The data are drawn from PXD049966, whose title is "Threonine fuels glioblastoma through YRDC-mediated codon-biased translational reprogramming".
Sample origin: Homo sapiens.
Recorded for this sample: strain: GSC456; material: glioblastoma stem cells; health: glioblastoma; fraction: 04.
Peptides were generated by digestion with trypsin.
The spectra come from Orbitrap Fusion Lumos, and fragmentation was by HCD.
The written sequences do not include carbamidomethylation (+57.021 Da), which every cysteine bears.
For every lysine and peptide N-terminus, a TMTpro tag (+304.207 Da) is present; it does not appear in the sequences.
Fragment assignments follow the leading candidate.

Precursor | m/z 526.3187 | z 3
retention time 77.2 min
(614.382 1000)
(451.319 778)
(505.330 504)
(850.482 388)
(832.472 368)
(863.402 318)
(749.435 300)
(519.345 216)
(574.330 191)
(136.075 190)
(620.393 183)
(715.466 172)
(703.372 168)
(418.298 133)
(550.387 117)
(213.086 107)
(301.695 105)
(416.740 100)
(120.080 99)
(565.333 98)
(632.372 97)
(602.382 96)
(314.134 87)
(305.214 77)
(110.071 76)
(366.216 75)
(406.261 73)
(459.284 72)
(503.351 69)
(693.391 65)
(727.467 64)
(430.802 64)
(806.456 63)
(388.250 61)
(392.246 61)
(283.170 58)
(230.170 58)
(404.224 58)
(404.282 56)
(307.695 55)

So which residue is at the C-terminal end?
Residue: lysine (K).

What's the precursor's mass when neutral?
Neutral mass: 1575.934 Da; formula: (m/z − 1.00728) × 3.

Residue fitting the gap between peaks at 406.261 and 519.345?
The interval measures 113.084 and matches leucine or isoleucine (L/I), residue mass 113.084.

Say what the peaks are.
614.382 is y2, 451.319 is y1, 850.482 is b5, 832.472 is b5-H2O, 749.435 is b4, 519.345 is b2, 136.075 is immonium Y, 620.393 is b3, 602.382 is b3-H2O, 305.214 is tag ion, 406.261 is b1, 727.467 is y3, 307.695 is y2++

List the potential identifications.
TLTETIYK
Confidence: confident

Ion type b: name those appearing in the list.
b1, b2, b3, b4 and b5.

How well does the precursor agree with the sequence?
Against the calculated m/z of 526.3196, the error is -1.7 ppm.

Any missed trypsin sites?
None present.